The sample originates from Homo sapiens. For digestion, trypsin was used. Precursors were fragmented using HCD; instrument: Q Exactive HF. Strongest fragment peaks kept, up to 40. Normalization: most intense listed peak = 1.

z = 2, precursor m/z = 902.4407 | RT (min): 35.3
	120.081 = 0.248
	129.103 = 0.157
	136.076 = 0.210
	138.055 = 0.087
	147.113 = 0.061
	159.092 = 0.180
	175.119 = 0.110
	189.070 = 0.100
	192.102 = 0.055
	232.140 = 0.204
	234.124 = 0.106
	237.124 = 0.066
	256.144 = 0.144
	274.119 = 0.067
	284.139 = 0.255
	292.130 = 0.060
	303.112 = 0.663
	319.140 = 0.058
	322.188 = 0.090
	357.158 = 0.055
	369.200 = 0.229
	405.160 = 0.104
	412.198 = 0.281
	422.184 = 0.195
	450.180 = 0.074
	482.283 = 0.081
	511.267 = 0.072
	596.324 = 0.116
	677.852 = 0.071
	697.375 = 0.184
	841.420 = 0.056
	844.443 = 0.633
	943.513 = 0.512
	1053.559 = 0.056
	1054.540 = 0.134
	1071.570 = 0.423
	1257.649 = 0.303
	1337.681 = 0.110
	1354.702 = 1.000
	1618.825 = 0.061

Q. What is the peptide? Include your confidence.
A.
1) MGNFPWQVFTNIHGR 0.99

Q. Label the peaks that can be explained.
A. 175.119 [y1 +R]; 232.140 [y2 +G]; 369.200 [y3 +H]; 482.283 [y4 +I]; 596.324 [y5 +N]; 697.375 [y6 +T]; 844.443 [y7 +F]; 943.513 [y8 +V]; 1071.570 [y9 +Q]; 1257.649 [y10 +W]; 1354.702 [y11 +P]; 677.852 [y11^2+]; 189.070 [b2 +MG]; 303.112 [b3 +N]; 450.180 [b4 +F]; 1053.559 [y9-H2O]; 1054.540 [y9-NH3]; 1337.681 [y11-NH3]; 422.184 [a4]; 256.144 [int PW-CO]; 284.139 [int PW]; 319.140 [int GNF]; 412.198 [int PWQ]; 511.267 [int PWQV]; 120.081 [immonium F]; 159.092 [immonium W]

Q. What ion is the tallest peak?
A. The signal at m/z 1354.702 corresponds to y11, namely the last 11 residues (PWQVFTNIHGR), charge 1+.

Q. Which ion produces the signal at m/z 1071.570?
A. The annotation at m/z 1071.570 is y9, which stands for the last 9 residues (QVFTNIHGR), charge 1+.